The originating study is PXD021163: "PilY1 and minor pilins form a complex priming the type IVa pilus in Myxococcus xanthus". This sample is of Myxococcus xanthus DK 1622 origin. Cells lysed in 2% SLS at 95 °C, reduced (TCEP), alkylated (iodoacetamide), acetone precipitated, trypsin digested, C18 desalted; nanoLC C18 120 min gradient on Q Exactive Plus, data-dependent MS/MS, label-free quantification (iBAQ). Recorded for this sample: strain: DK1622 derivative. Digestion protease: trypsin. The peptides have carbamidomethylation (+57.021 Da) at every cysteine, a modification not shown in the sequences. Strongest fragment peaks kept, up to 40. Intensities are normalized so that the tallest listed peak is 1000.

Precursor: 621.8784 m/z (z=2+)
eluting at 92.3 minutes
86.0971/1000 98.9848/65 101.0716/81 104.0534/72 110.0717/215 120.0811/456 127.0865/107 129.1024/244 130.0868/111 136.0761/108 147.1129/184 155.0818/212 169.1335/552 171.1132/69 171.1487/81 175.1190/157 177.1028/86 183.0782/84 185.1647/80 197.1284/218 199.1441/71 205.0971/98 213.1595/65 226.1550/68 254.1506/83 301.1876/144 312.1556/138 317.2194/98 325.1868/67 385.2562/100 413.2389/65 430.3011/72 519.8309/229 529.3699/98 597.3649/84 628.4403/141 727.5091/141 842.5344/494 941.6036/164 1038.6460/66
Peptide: FGPVDVVVLAVK (prob. 99%)
Modifications: none; Molecular formula: C60H99N13O15; Monoisotopic mass: 1241.7384 Da; Precursor mass error: +3.1 ppm; Matched intensity: 81%; Backbone bonds with an ion: 9 of 11; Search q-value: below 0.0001; Protein: 2-dehydropantoate 2-reductase (panE, Q1D7P9); Protein positions: 65-76; Organism: Myxococcus xanthus; Residues the ladder does not order: F1-G2, A10-V11
Peak annotations: 86.0971 immonium L/I; 120.0811 immonium F; 127.0865 internal GP-CO; 129.1024 y1-H2O; 130.0868 y1-NH3; 147.1129 y1; 155.0818 internal GP; 169.1335 internal PV-CO; 171.1132 internal AV; 171.1487 internal VV-CO; 177.1028 a2; 185.1647 internal VL-CO; 197.1284 internal PV; 199.1441 internal VV; 205.0971 b2; 213.1595 internal VL; 254.1506 internal GPV; 312.1556 internal PVD; 317.2194 y3; 413.2389 internal VDVV; 430.3011 y4; 519.8309 y10²⁺; 529.3699 y5; 628.4403 y6; 727.5091 y7; 842.5344 y8; 941.6036 y9; 1038.6460 y10